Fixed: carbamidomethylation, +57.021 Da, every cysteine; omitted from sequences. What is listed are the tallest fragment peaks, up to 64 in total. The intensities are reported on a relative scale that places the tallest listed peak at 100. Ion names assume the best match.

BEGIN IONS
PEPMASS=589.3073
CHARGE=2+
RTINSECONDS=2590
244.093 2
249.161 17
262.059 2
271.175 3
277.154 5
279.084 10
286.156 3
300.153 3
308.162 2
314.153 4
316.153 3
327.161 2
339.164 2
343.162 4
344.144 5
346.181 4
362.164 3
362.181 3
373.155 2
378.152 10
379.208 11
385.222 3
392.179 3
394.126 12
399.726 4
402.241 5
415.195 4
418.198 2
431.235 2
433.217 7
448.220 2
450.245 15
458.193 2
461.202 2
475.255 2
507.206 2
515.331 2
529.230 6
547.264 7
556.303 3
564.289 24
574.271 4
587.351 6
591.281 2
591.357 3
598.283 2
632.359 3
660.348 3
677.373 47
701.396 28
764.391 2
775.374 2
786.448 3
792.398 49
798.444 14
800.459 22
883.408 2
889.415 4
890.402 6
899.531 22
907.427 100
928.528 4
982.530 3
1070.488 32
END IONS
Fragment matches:
* 402.241 = y4+
* 701.396 = y7+ +LGE
* 800.459 = y8+ +V
* 899.531 = y9+ +V
* 279.084 = b2+ +MM(ox)
* 378.152 = b3+ +V
* 385.222 = y4-NH3+
* 314.153 = b3-CH4SO+
Putative peptide: MM(ox)VVLGELGGR
Assignment confidence: 60%
Lower-ranked matches: M(ox)MVVLGELGGR (confidence 30%)

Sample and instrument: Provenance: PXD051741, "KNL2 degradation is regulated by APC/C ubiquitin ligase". Organism(s): Arabidopsis thaliana. Proteins were proteolysed with trypsin. The experiment used maXis as its mass spectrometer.